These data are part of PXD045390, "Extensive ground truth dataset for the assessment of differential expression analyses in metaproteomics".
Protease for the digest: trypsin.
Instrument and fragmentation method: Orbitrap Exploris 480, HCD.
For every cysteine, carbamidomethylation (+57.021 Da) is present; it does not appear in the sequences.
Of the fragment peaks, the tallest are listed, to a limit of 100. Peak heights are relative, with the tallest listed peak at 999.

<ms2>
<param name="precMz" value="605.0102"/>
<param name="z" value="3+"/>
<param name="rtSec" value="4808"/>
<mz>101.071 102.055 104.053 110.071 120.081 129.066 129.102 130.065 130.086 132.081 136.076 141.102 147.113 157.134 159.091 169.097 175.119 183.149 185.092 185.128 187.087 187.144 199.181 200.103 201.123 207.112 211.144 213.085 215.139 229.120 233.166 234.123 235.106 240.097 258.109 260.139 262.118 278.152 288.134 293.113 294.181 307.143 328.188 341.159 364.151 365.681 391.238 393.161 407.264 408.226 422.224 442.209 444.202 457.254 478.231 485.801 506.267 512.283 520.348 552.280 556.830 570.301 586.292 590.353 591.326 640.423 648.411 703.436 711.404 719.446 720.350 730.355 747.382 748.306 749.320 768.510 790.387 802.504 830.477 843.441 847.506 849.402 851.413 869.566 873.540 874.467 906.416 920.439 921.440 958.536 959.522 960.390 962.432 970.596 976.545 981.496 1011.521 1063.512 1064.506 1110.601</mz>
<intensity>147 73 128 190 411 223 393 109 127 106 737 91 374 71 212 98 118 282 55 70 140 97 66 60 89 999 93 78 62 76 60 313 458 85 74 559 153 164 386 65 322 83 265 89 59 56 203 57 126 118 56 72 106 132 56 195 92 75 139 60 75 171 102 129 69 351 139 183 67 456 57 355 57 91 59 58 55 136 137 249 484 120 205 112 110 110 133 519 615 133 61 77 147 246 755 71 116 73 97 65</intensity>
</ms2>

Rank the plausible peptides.
TIRPM[+15.9949]DLPAVIESVKK [0.99]

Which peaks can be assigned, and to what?
102.06 = imm. E, 104.05 = imm. M, 129.10 = y1-H2O, 130.09 = y1-NH3, 147.11 = y1, 187.14 = a2, 215.14 = b2, 365.68 = b6++, 422.22 = b7++, 485.80 = y9++, 506.27 = b9++, 590.35 = y5, 703.44 = y6, 730.36 = b6, 802.50 = y7, 843.44 = b7, 873.54 = y8, 970.60 = y9, 1011.52 = b9, 1110.60 = b10
Probable co-eluting peptide: AYEQAQLIFK, 2+, precursor 605.83. Ions: 235.11 = b2, 294.18 = y2, 364.15 = b3, 407.26 = y3, 520.35 = y4, 648.41 = y5, 719.45 = y6, 847.51 = y7, 976.55 = y8